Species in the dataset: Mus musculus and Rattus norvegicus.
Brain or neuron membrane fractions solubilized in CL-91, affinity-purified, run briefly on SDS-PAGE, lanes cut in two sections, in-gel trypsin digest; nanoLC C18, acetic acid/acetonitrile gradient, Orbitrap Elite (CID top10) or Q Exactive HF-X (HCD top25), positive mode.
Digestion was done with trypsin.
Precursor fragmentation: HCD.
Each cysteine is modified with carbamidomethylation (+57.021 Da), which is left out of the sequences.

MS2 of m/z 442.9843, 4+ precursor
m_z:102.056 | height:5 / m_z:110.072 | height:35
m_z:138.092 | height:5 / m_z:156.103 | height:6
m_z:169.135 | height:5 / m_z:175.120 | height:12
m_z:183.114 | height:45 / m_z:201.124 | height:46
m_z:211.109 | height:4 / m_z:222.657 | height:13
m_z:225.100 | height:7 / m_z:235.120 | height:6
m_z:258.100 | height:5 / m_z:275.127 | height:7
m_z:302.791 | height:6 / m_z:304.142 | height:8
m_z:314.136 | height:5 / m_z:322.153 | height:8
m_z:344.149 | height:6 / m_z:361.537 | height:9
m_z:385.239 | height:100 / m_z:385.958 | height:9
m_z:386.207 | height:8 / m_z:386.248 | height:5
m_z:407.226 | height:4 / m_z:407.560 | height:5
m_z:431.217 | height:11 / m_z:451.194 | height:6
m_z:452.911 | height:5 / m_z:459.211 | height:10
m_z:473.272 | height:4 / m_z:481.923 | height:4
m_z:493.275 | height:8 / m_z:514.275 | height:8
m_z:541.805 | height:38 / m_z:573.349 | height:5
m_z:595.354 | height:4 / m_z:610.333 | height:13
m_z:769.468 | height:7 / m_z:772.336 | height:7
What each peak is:
- 175.120: y1
- 222.657: y3++
- 573.349: y4
- 769.468: y6
- 385.239: y6++
- 493.275: y8++
- 541.805: y9++
- 361.537: y9+++
- 610.333: y10++
- 407.226: y10+++
- 452.911: y11+++
- 481.923: y12+++
- 514.275: y13+++
- 385.958: y13++++
- 211.109: b2-H2O
- 102.056: a1
- 201.124: a2
- 225.100: internal SH
- 235.120: internal HP
- 275.127: internal HH
- 304.142: internal PSH-H2O
- 314.136: internal PTD
- 322.153: internal PSH
- 451.194: internal HPTD
- 459.211: internal PSHH
- 110.072: imm H
- 386.207: y13++++ 13C
- 407.560: y10+++ 13C
Candidate: EVPSHHPTDPVELRR
Est. probability: 99%
Chemical formula: C76H121N25O24
Calculated mass: 1767.9016 Da
Precursor error: +3.6 ppm
Intensity explained: 78%
Bond coverage: 10 of 14
Neutral mass: 1767.908 Da
Residues the ladder does not order: E1-V2, T8-D9, P10-V11, L13-R14